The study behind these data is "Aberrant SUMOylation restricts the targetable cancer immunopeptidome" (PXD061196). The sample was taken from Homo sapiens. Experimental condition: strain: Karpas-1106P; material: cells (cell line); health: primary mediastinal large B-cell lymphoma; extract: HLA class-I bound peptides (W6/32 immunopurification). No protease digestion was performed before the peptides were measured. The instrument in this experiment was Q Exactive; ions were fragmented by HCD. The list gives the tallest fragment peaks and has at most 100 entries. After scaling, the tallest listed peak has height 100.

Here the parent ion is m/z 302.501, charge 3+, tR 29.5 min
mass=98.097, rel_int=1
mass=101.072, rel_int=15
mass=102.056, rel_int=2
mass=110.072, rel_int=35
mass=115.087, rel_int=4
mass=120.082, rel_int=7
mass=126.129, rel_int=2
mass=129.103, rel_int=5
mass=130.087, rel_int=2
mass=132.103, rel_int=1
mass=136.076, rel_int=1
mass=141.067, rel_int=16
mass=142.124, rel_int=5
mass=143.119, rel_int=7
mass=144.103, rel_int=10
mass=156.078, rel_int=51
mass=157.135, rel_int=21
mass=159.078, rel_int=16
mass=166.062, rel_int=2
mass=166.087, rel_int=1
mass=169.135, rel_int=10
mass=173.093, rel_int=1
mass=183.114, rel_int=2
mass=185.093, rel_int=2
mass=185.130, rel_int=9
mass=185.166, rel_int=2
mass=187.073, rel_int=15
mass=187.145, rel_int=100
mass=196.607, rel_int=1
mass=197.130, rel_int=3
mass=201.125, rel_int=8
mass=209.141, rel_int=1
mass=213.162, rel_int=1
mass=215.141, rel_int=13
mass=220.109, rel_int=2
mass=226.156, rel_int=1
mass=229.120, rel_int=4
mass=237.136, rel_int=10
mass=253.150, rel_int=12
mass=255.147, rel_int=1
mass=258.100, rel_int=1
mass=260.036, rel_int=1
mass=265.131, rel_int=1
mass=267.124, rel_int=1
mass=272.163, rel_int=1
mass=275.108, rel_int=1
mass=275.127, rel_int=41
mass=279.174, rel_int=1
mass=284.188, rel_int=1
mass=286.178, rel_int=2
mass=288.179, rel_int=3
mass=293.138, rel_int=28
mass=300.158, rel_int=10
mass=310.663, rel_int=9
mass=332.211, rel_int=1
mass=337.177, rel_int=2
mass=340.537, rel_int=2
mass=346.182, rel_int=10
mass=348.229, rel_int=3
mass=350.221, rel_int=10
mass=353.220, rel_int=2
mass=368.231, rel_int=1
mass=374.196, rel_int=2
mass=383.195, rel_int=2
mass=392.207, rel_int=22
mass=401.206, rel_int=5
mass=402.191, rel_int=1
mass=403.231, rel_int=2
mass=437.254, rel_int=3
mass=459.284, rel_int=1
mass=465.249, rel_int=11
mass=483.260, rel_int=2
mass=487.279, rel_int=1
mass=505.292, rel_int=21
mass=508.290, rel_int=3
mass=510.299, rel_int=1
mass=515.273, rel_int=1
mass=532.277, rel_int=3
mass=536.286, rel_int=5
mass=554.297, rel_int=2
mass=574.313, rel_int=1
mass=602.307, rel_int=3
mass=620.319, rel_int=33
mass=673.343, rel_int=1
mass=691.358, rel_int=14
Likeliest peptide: TLADLVHH
Assignment confidence: high
Runners-up: none
PTMs: none
Formula: C40H64N12O12
Monoisotopic mass: 904.4767 Da
Backbone bonds with an ion: 6 of 7
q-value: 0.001
Taxon: Homo sapiens
Precursor neutral mass: 904.481 Da
Fragment ions: 156.078 y1, 293.138 y2, 392.207 y3, 196.607 y3^2, 505.292 y4, 253.150 y4^2, 620.319 y5, 310.663 y5^2, 691.358 y6, 346.182 y6^2, 215.141 b2, 286.178 b3, 401.206 b4, 275.127 y2-18, 374.196 y3-18, 487.279 y4-18, 602.307 y5-18, 673.343 y6-18, 337.177 y6-18^2, 197.130 b2-18, 383.195 b4-18, 187.145 a2, 157.135 internal LA-28, 159.078 internal AD-28, 185.130 internal LA, 185.166 internal LV-28, 187.073 internal AD, 201.125 internal DL-28, 209.141 internal VH-28, 213.162 internal LV, 229.120 internal DL, 237.136 internal VH, 300.158 internal LAD, 350.221 internal LVH, 465.249 internal DLVH, 110.072 imm. H